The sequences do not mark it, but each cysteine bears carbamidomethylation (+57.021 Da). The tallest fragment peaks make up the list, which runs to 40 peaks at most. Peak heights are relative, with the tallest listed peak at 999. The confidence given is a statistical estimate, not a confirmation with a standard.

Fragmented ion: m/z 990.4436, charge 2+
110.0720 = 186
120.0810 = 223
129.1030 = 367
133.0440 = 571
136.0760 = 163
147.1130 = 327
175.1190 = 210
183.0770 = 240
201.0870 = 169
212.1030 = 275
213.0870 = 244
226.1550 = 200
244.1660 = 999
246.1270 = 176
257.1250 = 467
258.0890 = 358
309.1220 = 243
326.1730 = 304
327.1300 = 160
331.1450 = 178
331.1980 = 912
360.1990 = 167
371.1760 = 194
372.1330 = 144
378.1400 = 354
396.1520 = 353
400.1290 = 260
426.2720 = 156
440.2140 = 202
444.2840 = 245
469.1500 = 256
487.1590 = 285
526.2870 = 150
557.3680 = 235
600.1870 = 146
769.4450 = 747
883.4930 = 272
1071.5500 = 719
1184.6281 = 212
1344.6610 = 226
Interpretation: EAGCSMCLGMNPDILSPK
Probability: 99%
Modified residues: only the fixed ones | Mass error: +5.3 ppm | Intensity explained: 70% | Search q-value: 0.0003 | Protein: 3-isopropylmalate dehydratase (leu-2, Q7RZ87) | Protein positions: 419-436 | Organism: Neurospora crassa | Precursor neutral mass: 1978.873 Da | Order not shown by the fragments: E1-A2, G3-M6, G9-M10, P12-D13
Labelled peaks:
- y1-18, 129.10
- immonium C(cam), 133.04
- y1, 147.11
- b2-18, 183.08
- b2, 201.09
- int. NP, 212.10
- int. PD, 213.09
- y2-18, 226.16
- y2, 244.17
- int. PDI, 326.17
- int. NPD, 327.13
- int. CLG, 331.15
- y3, 331.20
- b4-18, 400.13
- y4-18, 426.27
- int. NPDI, 440.21
- y4, 444.28
- b5-18, 487.16
- int. PDILS, 526.29
- y5, 557.37
- y7, 769.45
- y8, 883.49
- y10, 1071.55
- y11, 1184.63
- y12, 1344.66

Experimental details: organism=Neurospora crassa. Experimental condition: strain: FGSC 2489; genotype: wild type; medium: Vogel's salts, pre-grown on 2% sucrose; treatment: D-xylose; dose: 2 mM; time: 2 minute. The digesting enzyme was trypsin. The instrument used was Q Exactive.